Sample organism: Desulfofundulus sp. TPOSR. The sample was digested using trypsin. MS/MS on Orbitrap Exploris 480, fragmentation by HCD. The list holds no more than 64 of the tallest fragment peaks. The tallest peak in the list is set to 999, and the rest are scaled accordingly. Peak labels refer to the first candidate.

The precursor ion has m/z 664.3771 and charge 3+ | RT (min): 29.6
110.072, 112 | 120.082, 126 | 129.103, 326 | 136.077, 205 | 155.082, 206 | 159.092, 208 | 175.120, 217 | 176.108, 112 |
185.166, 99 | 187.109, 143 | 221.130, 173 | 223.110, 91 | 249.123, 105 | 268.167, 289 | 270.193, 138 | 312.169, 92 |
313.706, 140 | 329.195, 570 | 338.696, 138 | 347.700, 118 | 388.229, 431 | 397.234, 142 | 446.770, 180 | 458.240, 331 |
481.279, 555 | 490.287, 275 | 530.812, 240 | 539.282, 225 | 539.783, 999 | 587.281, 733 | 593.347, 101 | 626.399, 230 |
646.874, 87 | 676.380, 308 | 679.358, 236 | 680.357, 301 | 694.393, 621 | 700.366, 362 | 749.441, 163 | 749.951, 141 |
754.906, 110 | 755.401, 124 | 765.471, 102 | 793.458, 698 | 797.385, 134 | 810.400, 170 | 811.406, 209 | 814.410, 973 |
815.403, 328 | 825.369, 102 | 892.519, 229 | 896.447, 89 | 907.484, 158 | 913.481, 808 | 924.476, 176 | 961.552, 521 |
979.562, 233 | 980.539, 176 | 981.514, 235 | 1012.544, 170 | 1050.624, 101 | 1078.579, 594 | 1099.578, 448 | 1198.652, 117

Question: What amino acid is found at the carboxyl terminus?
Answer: The residue is arginine (R).

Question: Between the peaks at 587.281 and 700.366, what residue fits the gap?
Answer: They sit 113.085 apart, and that matches leucine or isoleucine (L/I) (residue mass 113.084).

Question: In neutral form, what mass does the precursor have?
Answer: 1990.109 Da, calculated as (m/z − 1.00728) × 3.

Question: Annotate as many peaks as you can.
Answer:
  155.082 internal PG
  175.120 y(1)
  187.109 internal VS
  270.193 b(2)
  312.169 y(3)-NH3
  329.195 y(3)
  338.696 b(6)-H2O^2
  347.700 b(6)^2
  388.229 b(7)-H2O^2
  397.234 b(7)^2
  446.770 b(8)^2
  458.240 y(4)
  481.279 b(9)-H2O^2
  490.287 b(9)^2
  530.812 b(10)-H2O^2
  587.281 y(5)
  593.347 b(5)
  676.380 b(6)-H2O
  694.393 b(6)
  700.366 y(6)
  755.401 y(14)-H2O^2
  765.471 a(7)
  793.458 b(7)
  797.385 y(7)-NH3
  814.410 y(7)
  892.519 b(8)
  896.447 y(8)-NH3
  913.481 y(8)
  961.552 b(9)-H2O
  979.562 b(9)
  1012.544 y(9)
  1099.578 y(10)
  1198.652 y(11)

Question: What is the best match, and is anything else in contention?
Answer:
* RIPPETVVSVVNLEEPGR | 0.90

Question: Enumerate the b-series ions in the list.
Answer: b2, b5, b6, b7, b8 and b9.

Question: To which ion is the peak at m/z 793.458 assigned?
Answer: For m/z 793.458, the assignment is b(7): the first 7 residues (RIPPETV), charge 1+.

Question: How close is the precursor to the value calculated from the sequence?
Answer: Using the theoretical m/z of 664.3689, one obtains an error of +12.4 ppm.